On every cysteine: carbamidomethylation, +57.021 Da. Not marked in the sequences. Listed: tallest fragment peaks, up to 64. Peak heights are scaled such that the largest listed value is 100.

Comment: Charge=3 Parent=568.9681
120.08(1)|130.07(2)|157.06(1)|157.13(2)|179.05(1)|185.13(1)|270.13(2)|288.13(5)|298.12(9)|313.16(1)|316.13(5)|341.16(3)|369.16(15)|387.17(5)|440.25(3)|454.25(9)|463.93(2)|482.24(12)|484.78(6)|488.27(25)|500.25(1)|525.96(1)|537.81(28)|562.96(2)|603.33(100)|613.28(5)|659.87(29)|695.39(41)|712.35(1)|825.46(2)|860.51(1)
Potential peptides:
1) EWAIMVPAERALYR | 0.90
Chemical formula: C78H121N21O20S; Monoisotopic mass: 1703.8817 Da; Precursor mass error: +0.4 ppm; Cleavages seen: 6 of 13; Precursor neutral mass: 1703.882 Da; Order taken from the database: P7-R14
Peak labels: internal AI-CO = 157.13; internal AI = 185.13; a2 = 288.13; b2-H2O = 298.12; b2 = 316.13; b3-H2O = 369.16; b3 = 387.17; y11(3+) = 440.25; y12(3+) = 463.93; b4-H2O = 482.24; y8(2+) = 488.27; b4 = 500.25; y13(3+) = 525.96; y9(2+) = 537.81; parent-H2O(3+) = 562.96; y10(2+) = 603.33; b5-H2O = 613.28; y11(2+) = 659.87; y12(2+) = 695.39; b6-H2O = 712.35

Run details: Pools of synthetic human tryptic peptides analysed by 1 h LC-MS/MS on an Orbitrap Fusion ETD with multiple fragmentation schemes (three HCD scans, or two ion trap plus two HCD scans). Sample details: run type: standard. Acquired with HCD fragmentation. These are synthetic peptides, not a digest.